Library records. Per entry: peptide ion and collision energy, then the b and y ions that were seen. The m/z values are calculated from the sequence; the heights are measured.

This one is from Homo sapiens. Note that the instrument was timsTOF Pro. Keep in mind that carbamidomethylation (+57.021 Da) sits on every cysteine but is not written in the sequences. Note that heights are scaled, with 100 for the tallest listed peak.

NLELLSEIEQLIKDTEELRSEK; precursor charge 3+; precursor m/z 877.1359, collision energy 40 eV
228.134;33.3 <b2>|357.177;100.0 <b3>|470.261;92.1 <b4>|496.256;40.2 <y8++>|583.345;70.1 <b5>|617.817;42.2 <y10++>|
632.373;33.3 <y5>|670.377;24.5 <b6>|794.931;22.5 <y13++>|799.420;5.9 <b7>|859.452;58.8 <y14++>|890.458;30.9 <y7>|
915.994;35.3 <y15++>|980.515;46.1 <y16++>|991.505;32.3 <y8>|1024.031;72.6 <y17++>|1041.546;18.1 <b9>|1080.573;64.7 <y18++>|
1106.532;40.7 <y9>|1137.115;80.9 <y19++>|1201.637;48.5 <y20++>|1234.627;30.4 <y10>

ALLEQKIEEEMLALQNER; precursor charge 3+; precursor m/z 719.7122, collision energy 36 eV
298.213;39.0 <b3>|398.750;74.0 <b7++>|418.204;68.3 <y3>|422.238;77.2 <y7++>|527.793;83.7 <b9++>|546.263;73.2 <y4>|
592.314;78.0 <b10++>|659.347;100.0 <y5>|683.409;30.9 <b6>|714.376;8.9 <b12++>|730.384;98.4 <y6>|801.911;66.7 <y13++>|
843.468;35.0 <y7>|974.509;43.9 <y8>|992.009;74.0 <b17++>|1054.578;35.0 <b9>|1183.620;53.7 <b10>|1314.661;39.8 <b11>|
1474.721;25.2 <y12>

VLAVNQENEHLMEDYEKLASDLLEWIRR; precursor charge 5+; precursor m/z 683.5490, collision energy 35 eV
444.304;25.3 <y3>|630.383;15.5 <y4>|686.391;46.5 <y11++>|750.438;18.0 <y12++>|754.364;56.3 <b13++>|814.960;33.1 <y13++>|
868.452;3.7 <b8>|896.491;42.5 <y14++>|1084.046;100.0 <y17++>|1140.588;44.5 <y18++>|1371.774;20.4 <y11>

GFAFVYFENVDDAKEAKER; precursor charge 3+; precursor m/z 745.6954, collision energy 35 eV
276.134;78.1 <b3>|304.162;66.4 <y2>|423.203;70.1 <b4>|503.294;70.1 <y4>|522.271;70.8 <b5>|637.820;54.0 <y11++>|
685.334;46.0 <b6>|702.342;74.5 <y12++>|760.431;76.7 <y6>|775.876;64.3 <y13++>|831.468;46.0 <y7>|857.408;100.0 <y14++>|
906.942;42.3 <y15++>|980.476;46.7 <y16++>|1015.995;90.5 <y17++>|1030.984;6.6 <b18++>|1160.591;6.6 <y10>

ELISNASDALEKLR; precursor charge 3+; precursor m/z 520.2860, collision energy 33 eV
416.298;20.0 <y3>|422.748;54.1 <y7++>|501.783;92.6 <y9++>|545.341;38.5 <y4>|602.320;69.6 <y11++>|628.330;74.1 <b6>|
658.425;59.3 <y5>|729.462;100.0 <y6>|844.489;63.7 <y7>|931.521;45.9 <y8>|1002.558;23.7 <y9>|1116.601;65.9 <y10>|
1203.633;34.1 <y11>

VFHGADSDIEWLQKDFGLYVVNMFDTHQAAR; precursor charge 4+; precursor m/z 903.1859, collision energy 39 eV
342.183;53.3 <y6++>|384.203;44.2 <b3>|399.696;56.8 <y7++>|471.719;100.0 <b9++>|473.230;53.8 <y8++>|512.262;27.6 <b5>|
582.311;6.5 <y5>|627.289;52.8 <b6>|645.306;33.2 <y11++>|798.385;36.7 <y7>|829.348;26.1 <b8>|861.425;38.7 <y15++>|
871.413;17.1 <b15++>|942.432;45.2 <b9>|945.454;41.7 <y8>|1030.000;47.7 <b18++>|1056.520;4.5 <y18++>|1071.474;37.7 <b10>|
1076.494;34.2 <y9>|1111.531;28.1 <b19++>|1120.549;46.2 <y19++>|1161.066;32.2 <b20++>|1289.606;49.8 <y11>|1334.652;35.7 <y22++>

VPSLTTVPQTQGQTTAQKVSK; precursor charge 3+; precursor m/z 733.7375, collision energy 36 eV
498.292;91.6 <b5>|589.367;42.0 <y5>|599.340;100.0 <b6>|660.404;38.2 <y6>|698.408;64.9 <b7>|751.402;60.3 <y14++>|
761.452;79.4 <y7>|851.460;31.3 <y16++>|862.499;59.5 <y8>|958.526;44.3 <y18++>|1002.042;52.7 <y19++>|1047.579;66.4 <y10>|
1050.568;75.6 <y20++>|1175.638;32.8 <y11>|1276.686;6.9 <y12>

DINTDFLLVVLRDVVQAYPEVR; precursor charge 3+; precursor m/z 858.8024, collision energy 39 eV
500.283;45.5 <y4>|559.236;17.4 <b5>|663.346;48.5 <y5>|734.383;40.9 <y6>|821.967;76.5 <y14++>|862.442;33.3 <y7>|
935.051;100.0 <y16++>|961.510;57.6 <y8>|1066.099;27.3 <y18++>

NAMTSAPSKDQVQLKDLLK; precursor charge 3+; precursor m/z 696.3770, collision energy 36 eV
317.128;23.7 <b3>|616.403;52.0 <y5>|729.487;40.1 <y6>|756.443;73.7 <y13++>|791.962;36.8 <y14++>|835.478;100.0 <y15++>|
857.545;69.1 <y7>|886.002;56.6 <y16++>|951.522;77.6 <y17++>|956.614;61.9 <y8>|1003.451;44.1 <b10>|1084.672;6.6 <y9>|
1327.794;41.5 <y11>|1511.879;28.3 <y13>

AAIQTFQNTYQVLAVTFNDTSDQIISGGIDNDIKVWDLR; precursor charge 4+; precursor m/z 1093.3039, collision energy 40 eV
632.340;60.2 <b6>|760.399;91.4 <b7>|874.442;43.0 <b8>|907.494;9.7 <y16++>|929.557;46.2 <y7>|975.489;100.0 <b9>|
1029.037;68.9 <y18++>|1072.553;77.5 <y19++>|1123.077;91.4 <y20++>|1138.553;72.0 <b10>|1180.590;54.8 <y21++>|1237.612;57.0 <y22++>|
1311.146;79.6 <y23++>|1361.670;63.4 <y24++>|1365.680;47.3 <b12>|1411.204;59.2 <y25++>|1478.764;80.6 <b13>|1503.264;61.3 <y27++>|
1648.869;21.5 <b15>

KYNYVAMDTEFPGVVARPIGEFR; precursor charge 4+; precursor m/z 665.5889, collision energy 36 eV
322.187;89.9 <y2>|569.272;42.0 <b4>|572.335;47.9 <y10++>|600.846;100.0 <y11++>|649.372;87.4 <y12++>|668.340;61.3 <b5>|
718.388;53.8 <y6>|722.907;84.0 <y13++>|739.377;27.7 <b6>|787.428;95.0 <y14++>|837.952;54.6 <y15++>|870.418;18.5 <b7>|
1076.548;58.8 <b19++>

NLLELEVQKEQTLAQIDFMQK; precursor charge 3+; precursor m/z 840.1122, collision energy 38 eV
228.134;100.0 <b2>|341.218;63.8 <b3>|470.261;83.4 <b4>|553.280;63.8 <y4>|583.345;39.4 <b5>|668.307;63.8 <y5>|
712.388;31.5 <b6>|781.391;54.3 <y6>|811.456;38.6 <b7>|854.440;41.7 <y14++>|909.450;15.7 <y7>|968.496;48.0 <y16++>|
980.487;52.0 <y8>|1025.038;92.9 <y17++>|1089.559;44.1 <y18++>|1146.101;48.0 <y19++>|1194.619;39.4 <y10>|1196.652;7.1 <b10>